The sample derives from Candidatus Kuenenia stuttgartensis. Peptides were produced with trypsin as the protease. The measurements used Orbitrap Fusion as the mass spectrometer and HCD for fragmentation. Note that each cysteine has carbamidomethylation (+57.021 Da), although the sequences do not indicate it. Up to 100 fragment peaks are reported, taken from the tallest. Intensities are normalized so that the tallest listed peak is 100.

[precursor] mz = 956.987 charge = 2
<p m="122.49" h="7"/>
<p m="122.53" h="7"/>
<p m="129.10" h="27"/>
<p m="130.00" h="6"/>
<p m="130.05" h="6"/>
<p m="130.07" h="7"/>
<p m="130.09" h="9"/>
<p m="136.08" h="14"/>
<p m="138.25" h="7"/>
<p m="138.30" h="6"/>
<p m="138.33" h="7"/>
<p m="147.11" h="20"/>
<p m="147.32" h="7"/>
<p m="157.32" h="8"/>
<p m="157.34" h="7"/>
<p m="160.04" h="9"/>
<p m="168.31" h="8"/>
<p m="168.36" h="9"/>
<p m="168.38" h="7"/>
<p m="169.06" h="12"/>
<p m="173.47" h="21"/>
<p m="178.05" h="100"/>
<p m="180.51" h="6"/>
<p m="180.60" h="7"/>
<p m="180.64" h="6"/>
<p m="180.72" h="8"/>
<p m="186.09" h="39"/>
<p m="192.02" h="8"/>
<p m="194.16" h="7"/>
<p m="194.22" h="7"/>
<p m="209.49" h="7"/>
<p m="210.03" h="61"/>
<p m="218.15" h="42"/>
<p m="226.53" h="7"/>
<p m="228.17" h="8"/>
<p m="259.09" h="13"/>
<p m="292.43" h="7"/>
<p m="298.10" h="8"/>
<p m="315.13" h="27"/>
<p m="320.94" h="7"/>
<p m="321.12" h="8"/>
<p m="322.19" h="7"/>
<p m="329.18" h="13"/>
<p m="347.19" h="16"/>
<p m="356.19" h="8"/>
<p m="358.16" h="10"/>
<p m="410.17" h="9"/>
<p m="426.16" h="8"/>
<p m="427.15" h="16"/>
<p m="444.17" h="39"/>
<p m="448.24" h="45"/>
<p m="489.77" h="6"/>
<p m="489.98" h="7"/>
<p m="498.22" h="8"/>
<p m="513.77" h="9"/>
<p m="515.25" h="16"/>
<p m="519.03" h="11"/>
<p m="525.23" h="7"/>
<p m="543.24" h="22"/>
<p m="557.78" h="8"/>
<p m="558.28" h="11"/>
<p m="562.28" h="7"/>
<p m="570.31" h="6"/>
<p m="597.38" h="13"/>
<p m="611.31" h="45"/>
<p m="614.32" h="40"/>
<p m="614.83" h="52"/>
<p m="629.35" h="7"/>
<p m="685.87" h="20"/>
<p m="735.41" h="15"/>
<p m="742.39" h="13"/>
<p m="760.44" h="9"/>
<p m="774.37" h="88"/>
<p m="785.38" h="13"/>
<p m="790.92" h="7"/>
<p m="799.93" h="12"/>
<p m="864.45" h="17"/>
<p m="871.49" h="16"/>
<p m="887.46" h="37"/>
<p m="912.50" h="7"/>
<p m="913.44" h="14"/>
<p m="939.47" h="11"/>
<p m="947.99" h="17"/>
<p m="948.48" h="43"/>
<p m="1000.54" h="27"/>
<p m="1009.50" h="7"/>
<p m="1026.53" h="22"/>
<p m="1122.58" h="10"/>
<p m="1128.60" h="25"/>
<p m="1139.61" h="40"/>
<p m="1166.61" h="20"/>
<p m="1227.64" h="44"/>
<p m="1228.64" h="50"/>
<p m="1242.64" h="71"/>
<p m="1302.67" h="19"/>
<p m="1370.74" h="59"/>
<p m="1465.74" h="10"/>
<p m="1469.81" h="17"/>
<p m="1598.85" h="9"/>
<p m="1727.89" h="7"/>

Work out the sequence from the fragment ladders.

The 2+ precursor ion, m/z 956.987, has neutral mass 1911.959 Da.

y series, read from the C-terminus, starting from water plus a proton (19.018):
y1 147.11: +128.09 = K
y2 218.15: +71.04 = A
y3 347.19: +129.04 = E
y4 448.24: +101.05 = T
y5 611.31: +163.07 = Y
y6 774.37: +163.06 = Y
y7 887.46: +113.09 = L/I
y8 1000.54: +113.08 = L/I
y9 1128.60: +128.06 = Q
y10 1242.64: +114.04 = N
y11 1370.74: +128.10 = K
y12 1469.81: +99.07 = V
y13 1598.85: +129.04 = E
y14 1727.89: +129.04 = E
Beyond the last y ion, up to the whole peptide (MH+): 185.08 = a gap that fits A + N, or G + Q (order open)

b series, reading in from the N-terminus, initial value a proton (1.007):
b2 186.09: +185.08 = a gap that fits A + N, or G + Q (order open)
b3 315.13: +129.04 = E
b4 444.17: +129.04 = E
b5 543.24: +99.07 = V
b7 785.38: +242.14 = a gap that fits E + L/I, or K + N (order open)
b8 913.44: +128.06 = Q
b9 1026.53: +113.09 = L/I
b10 1139.61: +113.08 = L/I
b11 1302.67: +163.06 = Y
b12 1465.74: +163.07 = Y

From these steps alone: {185.08}EEVKNQLLYYTEAK. L is written for L/I.

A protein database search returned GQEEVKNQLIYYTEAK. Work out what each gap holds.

185.08: GQ, 185.080 by calculation
Calculated mass 1911.958 Da; observed 1911.959 Da.

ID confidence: almost certain
Interpreted peaks: 129.10 = y1-H2O+ | 130.09 = y1-NH3+ | 136.08 = Y immonium | 147.11 = y1+ | 169.06 = b2-NH3+ | 186.09 = b2+ | 218.15 = y2+ | 228.17 = internal-VK | 259.09 = internal-EE | 298.10 = b3-NH3+ | 315.13 = b3+ | 329.18 = y3-H2O+ | 347.19 = y3+ | 356.19 = internal-NQL | 358.16 = internal-EEV | 426.16 = b4-H2O+ | 427.15 = b4-NH3+ | 444.17 = b4+ | 448.24 = y4+ | 513.77 = b9++ | 515.25 = a5+ | 525.23 = b5-H2O+ | 543.24 = b5+ | 570.31 = b10++ | 611.31 = y5+ | 685.87 = y11++ | 735.41 = y12++ | 774.37 = y6+ | 785.38 = b7+ | 790.92 = y13-H2O++ | 799.93 = y13++ | 864.45 = y14++ | 887.46 = y7+ | 913.44 = b8+ | 947.99 = precursor-H2O++ | 948.48 = precursor-NH3++ | 1000.54 = y8+ | 1009.50 = b9-NH3+ | 1026.53 = b9+ | 1122.58 = b10-NH3+ | 1128.60 = y9+ | 1139.61 = b10+ | 1242.64 = y10+ | 1302.67 = b11+ | 1370.74 = y11+ | 1465.74 = b12+ | 1469.81 = y12+ | 1598.85 = y13+ | 1727.89 = y14+